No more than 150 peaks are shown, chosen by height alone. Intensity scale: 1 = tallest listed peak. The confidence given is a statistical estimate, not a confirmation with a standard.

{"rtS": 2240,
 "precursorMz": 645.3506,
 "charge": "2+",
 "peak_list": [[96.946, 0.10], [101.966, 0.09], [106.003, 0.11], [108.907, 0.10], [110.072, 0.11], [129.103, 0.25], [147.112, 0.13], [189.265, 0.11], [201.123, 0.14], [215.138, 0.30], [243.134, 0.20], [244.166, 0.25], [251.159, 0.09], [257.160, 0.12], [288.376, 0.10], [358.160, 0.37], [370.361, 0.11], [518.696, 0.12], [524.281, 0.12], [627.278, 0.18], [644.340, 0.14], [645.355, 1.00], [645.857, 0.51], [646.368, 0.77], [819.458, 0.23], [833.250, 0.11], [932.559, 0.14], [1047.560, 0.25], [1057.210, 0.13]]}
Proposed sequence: LEDITKESVQK (prob. 0.90)
Elemental formula: C55H96N14O21
Monoisotopic mass: 1288.6874 Da
Intensity explained: 33%
Bonds covered: 4 of 10
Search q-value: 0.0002
Protein match: ATP-dependent dethiobiotin synthetase BioD (bioD, A0ABM5M052)
Protein positions: 204-214
Species: Bacillus atrophaeus
Neutral mass: 1288.687 Da
Interpreted peaks: 129.103 y(1)-H2O, 147.112 y(1), 215.138 a(2), 243.134 b(2), 257.160 y(2)-H2O, 358.160 b(3), 524.281 y(9)++, 819.458 y(7), 932.559 y(8), 1047.560 y(9)

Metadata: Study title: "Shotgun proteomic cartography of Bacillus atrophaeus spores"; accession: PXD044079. organism=Bacillus atrophaeus ATCC 9372. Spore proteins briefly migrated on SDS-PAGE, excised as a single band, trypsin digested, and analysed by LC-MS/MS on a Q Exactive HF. Recorded for this sample: strain: ATCC 9372; material: spores; extract: SDS-PAGE single band, trypsin digest. The proteins had been digested by trypsin. These spectra were measured on Q Exactive HF.